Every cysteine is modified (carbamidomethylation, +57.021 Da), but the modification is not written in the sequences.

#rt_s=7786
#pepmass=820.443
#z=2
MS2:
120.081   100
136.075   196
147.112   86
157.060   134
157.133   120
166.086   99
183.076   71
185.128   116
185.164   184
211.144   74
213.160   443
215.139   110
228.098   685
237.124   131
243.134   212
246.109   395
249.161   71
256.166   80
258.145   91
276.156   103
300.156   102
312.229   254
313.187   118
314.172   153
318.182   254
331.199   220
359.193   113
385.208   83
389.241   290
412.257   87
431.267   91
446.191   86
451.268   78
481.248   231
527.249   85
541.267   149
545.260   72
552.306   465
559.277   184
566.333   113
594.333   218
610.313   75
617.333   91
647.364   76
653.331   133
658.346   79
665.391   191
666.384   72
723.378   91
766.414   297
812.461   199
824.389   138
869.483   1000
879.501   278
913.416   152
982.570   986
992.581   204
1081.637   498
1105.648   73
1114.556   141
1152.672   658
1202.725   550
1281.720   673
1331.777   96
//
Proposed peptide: SSAIEAVIGFLYLEK, 90%
Modifications: none; Elemental formula: C77H122N16O23; Bond coverage: 12 of 14
What each peak is: 120.081 [imm(F)], 136.075 [imm(Y)], 147.112 [y1], 157.060 [b2-H2O], 157.133 [internal-AI-CO], 185.128 [internal-AI], 185.164 [internal-VI-CO], 213.160 [internal-VI], 215.139 [internal-IE-CO], 228.098 [b3-H2O], 243.134 [internal-IE], 246.109 [b3], 258.145 [y2-H2O], 276.156 [y2], 300.156 [internal-EAV], 314.172 [internal-AIE], 318.182 [internal-IGF], 331.199 [a4], 359.193 [b4], 385.208 [internal-AIEA], 389.241 [y3], 431.267 [internal-IGFL], 481.248 [internal-GFLY], 541.267 [b6-H2O], 552.306 [y4], 559.277 [b6], 658.346 [b7], 665.391 [y5], 812.461 [y6], 869.483 [y7], 982.570 [y8], 1081.637 [y9], 1152.672 [y10], 1281.720 [y11]

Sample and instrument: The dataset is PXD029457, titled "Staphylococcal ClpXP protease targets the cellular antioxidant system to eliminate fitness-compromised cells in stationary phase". The origin of the sample is Staphylococcus aureus. The protease here was trypsin. Mass spectrometer: Orbitrap Fusion Lumos.